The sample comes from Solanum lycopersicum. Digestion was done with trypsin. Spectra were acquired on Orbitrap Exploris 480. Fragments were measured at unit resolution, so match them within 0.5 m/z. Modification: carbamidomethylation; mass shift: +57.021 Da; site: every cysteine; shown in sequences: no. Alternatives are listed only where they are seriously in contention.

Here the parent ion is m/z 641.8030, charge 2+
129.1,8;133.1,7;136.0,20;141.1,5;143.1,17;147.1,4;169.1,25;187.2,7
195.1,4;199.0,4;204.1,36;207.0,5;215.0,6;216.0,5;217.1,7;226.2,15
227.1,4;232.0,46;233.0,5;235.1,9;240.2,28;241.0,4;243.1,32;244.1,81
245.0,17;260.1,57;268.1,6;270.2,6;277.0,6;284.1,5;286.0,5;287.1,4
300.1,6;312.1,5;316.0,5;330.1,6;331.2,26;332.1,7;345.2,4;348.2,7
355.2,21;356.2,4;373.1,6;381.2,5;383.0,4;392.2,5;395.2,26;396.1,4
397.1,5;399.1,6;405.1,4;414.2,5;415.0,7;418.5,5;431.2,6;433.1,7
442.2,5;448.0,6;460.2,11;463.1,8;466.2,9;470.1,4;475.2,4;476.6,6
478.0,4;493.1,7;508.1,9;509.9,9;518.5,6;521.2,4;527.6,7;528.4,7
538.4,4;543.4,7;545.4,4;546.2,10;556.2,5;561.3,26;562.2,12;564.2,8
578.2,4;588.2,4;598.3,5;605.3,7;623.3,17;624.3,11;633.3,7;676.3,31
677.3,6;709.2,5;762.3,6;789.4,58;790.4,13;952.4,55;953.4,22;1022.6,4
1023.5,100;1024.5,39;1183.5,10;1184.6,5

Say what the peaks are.
y1-H2O+ (129.1); immonium Y (136.0); y1+ (147.1); y2-H2O+ (226.2); a2+ (232.0); y2+ (244.1); b2+ (260.1); b3+ (331.2); y3-H2O+ (355.2); y3+ (373.1); y7++ (395.2); y4-H2O+ (442.2); y4+ (460.2); a4+ (466.2); y5-H2O+ (543.4); y5+ (561.3); y5+ isotope (562.2); y6+ (676.3); y6+ isotope (677.3); y7+ (789.4); y7+ isotope (790.4); y8+ (952.4); y8+ isotope (953.4); y9+ (1023.5); y9+ isotope (1024.5); y10+ (1183.5); y10+ isotope (1184.6)

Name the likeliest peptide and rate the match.
VCAYLDTSEPK
Estimated probability: 0.99